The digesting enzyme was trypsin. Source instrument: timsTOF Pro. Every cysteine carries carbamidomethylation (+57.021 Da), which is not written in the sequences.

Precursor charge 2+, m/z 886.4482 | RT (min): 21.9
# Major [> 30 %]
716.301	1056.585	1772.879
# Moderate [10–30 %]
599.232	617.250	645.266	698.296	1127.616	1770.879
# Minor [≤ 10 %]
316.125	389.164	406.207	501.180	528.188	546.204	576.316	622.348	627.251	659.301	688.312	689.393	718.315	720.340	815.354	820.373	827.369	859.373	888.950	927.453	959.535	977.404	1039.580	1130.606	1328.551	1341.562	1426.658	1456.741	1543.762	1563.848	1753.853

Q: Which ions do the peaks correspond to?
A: 406.207 = y3; 576.316 = y5; 689.393 = y6; 959.535 = y9; 1056.585 = y10; 1127.616 = y11; 1456.741 = y14; 1543.762 = y15; 546.204 = b5; 645.266 = b6; 716.301 = b7; 1039.580 = y10-NH3; 528.188 = b5-H2O; 627.251 = b6-H2O; 698.296 = b7-H2O; 688.312 = a7

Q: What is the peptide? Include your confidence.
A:
- VESDDVAPGNVLGIMQK (confidence 0.99)

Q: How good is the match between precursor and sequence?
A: Referenced to the computed m/z of 886.4484, the error is -0.2 ppm.